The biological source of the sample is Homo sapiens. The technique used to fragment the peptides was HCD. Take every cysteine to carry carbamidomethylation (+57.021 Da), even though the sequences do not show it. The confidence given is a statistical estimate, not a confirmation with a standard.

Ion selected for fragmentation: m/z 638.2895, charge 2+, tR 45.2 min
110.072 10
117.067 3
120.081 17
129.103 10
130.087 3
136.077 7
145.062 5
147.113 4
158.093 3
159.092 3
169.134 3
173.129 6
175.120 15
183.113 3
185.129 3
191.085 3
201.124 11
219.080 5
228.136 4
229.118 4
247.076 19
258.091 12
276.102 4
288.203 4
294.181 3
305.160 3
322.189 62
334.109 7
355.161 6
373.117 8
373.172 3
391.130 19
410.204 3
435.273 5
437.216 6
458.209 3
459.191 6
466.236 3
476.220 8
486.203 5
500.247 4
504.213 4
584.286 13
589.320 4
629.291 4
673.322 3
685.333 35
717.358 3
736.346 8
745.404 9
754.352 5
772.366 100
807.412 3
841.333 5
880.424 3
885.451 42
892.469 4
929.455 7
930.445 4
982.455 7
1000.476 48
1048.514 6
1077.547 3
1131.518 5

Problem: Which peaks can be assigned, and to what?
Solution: 175.120 is y1, 322.189 is y2, 437.216 is y3, 584.286 is y4, 685.333 is y5, 772.366 is y6, 885.451 is y7, 1000.476 is y8, 1131.518 is y9, 145.062 is b2, 276.102 is b3, 391.130 is b4, 504.213 is b5, 158.093 is y1-NH3, 305.160 is y2-NH3, 754.352 is y6-H2O, 258.091 is b3-H2O, 373.117 is b4-H2O, 486.203 is b5-H2O, 117.067 is a2, 476.220 is a5, 173.129 is internal-LS-CO, 183.113 is internal-LS-H2O, 191.085 is internal-SM-CO, 201.124 is internal-LS, 219.080 is internal-SM, 229.118 is internal-DL, 247.076 is internal-MD, 334.109 is internal-SMD, 120.081 is Imm-F

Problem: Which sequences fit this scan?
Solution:
* GSMDLSTFDFR	near certain, 99%

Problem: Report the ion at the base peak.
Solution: The annotation at m/z 772.366 is y6, which stands for the last 6 residues (STFDFR), charge 1+.

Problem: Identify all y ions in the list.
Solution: y1, y2, y3, y4, y5, y6, y7, y8 and y9.

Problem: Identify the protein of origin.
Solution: Methyl-CpG-binding domain protein 3 (MBD3, O95983), residues 55 to 65.